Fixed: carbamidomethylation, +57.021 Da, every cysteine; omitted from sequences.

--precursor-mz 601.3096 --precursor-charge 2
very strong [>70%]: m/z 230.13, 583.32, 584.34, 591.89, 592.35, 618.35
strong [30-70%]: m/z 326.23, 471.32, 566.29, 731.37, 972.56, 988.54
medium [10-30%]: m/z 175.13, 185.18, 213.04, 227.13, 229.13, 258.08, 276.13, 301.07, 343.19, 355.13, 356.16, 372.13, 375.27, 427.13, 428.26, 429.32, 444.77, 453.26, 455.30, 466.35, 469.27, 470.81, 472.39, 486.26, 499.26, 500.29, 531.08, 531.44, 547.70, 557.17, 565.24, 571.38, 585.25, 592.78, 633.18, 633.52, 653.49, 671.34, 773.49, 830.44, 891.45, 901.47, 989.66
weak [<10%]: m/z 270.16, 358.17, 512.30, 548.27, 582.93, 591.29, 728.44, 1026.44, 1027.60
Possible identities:
1) TQAAVLSPSDGR (confidence 0.99)
Mods: none | Precursor mass error: -4.3 ppm | Protein: C2 domain-containing protein (AB1Y20_022541, A0AB34JHH2) | Species: Prymnesium parvum | Neutral mass: 1200.605 Da
What each peak is:
* 584.34 = b6
* 591.89 = parent-H2O(2+)
* 618.35 = y6
* 230.13 = b2
* 731.37 = y7
* 471.32 = b5
* 566.29 = b6-H2O
* 972.56 = y10
* 372.13 = b4
* 830.44 = y8
* 671.34 = b7
* 355.13 = b4-NH3
* 901.47 = y9
* 585.25 = b6 13C
* 472.39 = b5 13C
* 213.04 = b2-NH3
* 301.07 = b3
* 453.26 = b5-H2O
* 175.13 = y1

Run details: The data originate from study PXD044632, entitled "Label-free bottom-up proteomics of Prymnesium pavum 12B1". Sample: Prymnesium parvum. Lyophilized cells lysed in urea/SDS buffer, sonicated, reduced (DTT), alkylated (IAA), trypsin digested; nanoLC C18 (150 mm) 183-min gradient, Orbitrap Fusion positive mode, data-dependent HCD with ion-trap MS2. Recorded for this sample: strain: 12B1; material: lyophilized cell pellet; extract: tryptic peptides (urea/SDS lysate). The proteins underwent trypsin digestion. Setup: Orbitrap Fusion, CID. Fragment tolerance: 0.5 m/z.